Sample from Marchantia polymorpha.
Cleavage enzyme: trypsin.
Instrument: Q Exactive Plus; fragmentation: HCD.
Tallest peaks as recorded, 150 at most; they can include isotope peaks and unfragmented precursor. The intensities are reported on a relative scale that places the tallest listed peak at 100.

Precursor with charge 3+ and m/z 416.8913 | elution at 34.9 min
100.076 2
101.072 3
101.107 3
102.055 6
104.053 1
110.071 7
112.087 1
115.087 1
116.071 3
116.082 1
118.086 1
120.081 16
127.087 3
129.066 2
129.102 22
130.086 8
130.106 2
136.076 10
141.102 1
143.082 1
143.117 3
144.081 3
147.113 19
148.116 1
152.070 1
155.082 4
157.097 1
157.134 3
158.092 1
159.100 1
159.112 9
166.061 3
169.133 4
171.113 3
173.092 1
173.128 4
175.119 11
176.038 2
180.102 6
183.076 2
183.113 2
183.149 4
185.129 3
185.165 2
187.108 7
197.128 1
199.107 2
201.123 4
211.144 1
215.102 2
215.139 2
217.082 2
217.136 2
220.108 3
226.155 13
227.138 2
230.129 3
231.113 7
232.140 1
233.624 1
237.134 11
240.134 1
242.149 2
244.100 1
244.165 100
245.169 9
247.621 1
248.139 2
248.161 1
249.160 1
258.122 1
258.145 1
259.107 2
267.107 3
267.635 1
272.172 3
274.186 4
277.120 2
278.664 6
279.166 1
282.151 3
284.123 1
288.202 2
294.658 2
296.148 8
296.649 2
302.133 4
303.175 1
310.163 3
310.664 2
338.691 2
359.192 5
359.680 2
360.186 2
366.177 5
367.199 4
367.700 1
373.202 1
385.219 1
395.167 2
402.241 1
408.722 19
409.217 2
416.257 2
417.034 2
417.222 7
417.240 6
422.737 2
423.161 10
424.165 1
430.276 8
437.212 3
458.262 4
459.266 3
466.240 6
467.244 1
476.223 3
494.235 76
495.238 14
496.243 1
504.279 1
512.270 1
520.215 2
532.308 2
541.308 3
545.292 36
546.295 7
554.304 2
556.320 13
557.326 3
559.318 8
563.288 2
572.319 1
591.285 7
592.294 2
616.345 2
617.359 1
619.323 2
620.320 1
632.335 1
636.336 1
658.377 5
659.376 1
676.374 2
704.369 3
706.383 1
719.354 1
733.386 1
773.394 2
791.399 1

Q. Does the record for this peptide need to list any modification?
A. The answer is no.

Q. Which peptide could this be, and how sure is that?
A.
- VHEAGPISVDPK - 0.99

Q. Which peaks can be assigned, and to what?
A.
mz,ion
101.072,AG-CO internal
101.107,Imm-K
102.055,Imm-E
110.071,Imm-H
127.087,GP-CO internal
129.066,AG internal
129.102,y1-H2O
130.086,y1-NH3
130.106,y1-H2O iso1
147.113,y1
148.116,y1 iso1
155.082,GP internal
159.112,SV-CO internal
173.128,IS-CO internal
180.102,y3 2+
183.113,IS-H2O internal
183.149,PI-CO internal
187.108,SV internal
201.123,IS internal
211.144,PI internal
215.102,VD internal
226.155,y2-H2O
227.138,y2-NH3
237.134,b2
244.165,y2
245.169,y2 iso1
247.621,b5 2+
267.107,HE internal
284.123,SVD-H2O internal
296.148,b6 2+
296.649,b6 2+ iso1
302.133,SVD internal
359.192,y3
366.177,b3
395.167,HEAG internal
409.217,a4
437.212,b4
458.262,y4
466.240,a5
467.244,a5 iso1
476.223,b5-H2O
494.235,b5
495.238,b5 iso1
496.243,b5 iso2
512.270,PISVD internal
545.292,y5
546.295,y5 iso1
591.285,b6
592.294,b6 iso1
658.377,y6
659.376,y6 iso1
676.374,a7
704.369,b7
773.394,b8-H2O
791.399,b8

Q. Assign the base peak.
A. The peak at m/z 244.165 is the ion y2, which here means the last 2 residues (PK), charge 1+.

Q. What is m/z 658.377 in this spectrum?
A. That's y6 at m/z 658.377, in other words the last 6 residues (ISVDPK), charge 1+.

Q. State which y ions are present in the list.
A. y1, y2, y3, y4, y5 and y6.